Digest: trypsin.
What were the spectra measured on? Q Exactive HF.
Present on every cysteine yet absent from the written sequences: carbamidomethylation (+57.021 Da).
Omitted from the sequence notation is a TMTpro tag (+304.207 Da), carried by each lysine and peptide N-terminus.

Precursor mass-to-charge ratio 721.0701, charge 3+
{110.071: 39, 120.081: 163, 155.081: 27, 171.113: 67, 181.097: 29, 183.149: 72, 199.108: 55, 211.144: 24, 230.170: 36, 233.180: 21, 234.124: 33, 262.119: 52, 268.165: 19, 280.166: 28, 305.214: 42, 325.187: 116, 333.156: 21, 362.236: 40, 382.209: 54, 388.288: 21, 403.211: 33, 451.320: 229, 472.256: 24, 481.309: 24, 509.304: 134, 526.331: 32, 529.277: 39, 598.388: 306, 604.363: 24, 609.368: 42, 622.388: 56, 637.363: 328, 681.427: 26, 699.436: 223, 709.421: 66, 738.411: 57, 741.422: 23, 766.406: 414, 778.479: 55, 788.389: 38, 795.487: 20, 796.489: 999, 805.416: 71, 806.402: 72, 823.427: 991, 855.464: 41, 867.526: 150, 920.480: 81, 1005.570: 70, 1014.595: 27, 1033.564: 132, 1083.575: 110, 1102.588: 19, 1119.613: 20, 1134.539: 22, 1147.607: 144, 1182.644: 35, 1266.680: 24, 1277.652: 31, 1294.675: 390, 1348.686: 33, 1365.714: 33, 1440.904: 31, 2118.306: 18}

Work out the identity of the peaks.
451.32 [y1 +K] | 598.39 [y2 +F] | 699.44 [y3 +T] | 796.49 [y4 +P] | 867.53 [y5 +A] | 1014.60 [y6 +F] | 362.24 [b1 +G] | 509.30 [b2 +F] | 637.36 [b3 +Q] | 766.41 [b4 +E] | 823.43 [b5 +G] | 920.48 [b6 +P] | 1033.56 [b7 +L] | 1147.61 [b8 +N] | 1294.68 [b9 +F] | 1365.71 [b10 +A] | 681.43 [y3-H2O] | 778.48 [y4-H2O] | 805.42 [b5-H2O] | 806.40 [b5-NH3] | 1277.65 [b9-NH3] | 1348.69 [b10-NH3] | 481.31 [a2] | 609.37 [a3] | 738.41 [a4] | 1005.57 [a7] | 1119.61 [a8] | 1266.68 [a9] | 155.08 [internal-GP] | 171.11 [internal-PT-CO] | 181.10 [internal-PT-H2O] | 183.15 [internal-PL-CO] | 199.11 [internal-PT] | 211.14 [internal-PL] | 234.12 [internal-NF-CO] | 262.12 [internal-NF] | 268.17 [internal-GPL] | 325.19 [internal-PLN] | 333.16 [internal-NFA] | 382.21 [internal-GPLN] | 472.26 [internal-PLNF] | 120.08 [F immonium] | 305.21 [tag ion]

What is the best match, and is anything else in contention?
GFQEGPLNFAPTFK
Reliability: firm, 99%